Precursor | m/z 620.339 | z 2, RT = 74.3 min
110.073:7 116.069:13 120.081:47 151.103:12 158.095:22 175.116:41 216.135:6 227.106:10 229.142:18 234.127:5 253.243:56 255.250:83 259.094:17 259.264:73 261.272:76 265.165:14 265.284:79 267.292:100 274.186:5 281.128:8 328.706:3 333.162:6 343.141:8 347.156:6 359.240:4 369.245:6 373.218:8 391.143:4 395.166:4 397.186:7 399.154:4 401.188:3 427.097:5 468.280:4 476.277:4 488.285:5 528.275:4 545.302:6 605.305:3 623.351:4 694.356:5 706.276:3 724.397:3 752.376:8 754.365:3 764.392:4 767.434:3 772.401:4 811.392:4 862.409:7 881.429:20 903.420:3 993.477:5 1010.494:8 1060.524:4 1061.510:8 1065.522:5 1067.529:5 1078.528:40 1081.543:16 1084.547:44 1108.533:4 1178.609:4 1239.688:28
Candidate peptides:
1. (+304.21)-GNFEEIAR, uncertain
Neutral mass: 1238.663 Da
Annotated peaks:
mz,ion
120.081,Imm-F
175.116,y1
158.095,y1-NH3
881.429,b5
752.376,b4
488.285,y4
764.392,y6
623.351,b3
476.277,b2
359.240,y3
724.397,a4

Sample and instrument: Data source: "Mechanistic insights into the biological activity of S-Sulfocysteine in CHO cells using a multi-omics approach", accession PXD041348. Sample origin: Cricetulus griseus. Recorded for this sample: run type: fraction series; strain: CHO-K1 GS; material: cells; extract: tryptic peptides, high pH reversed-phase fraction; fraction: fraction 1. The proteins had been digested by trypsin. Instrument for these spectra: timsTOF Pro.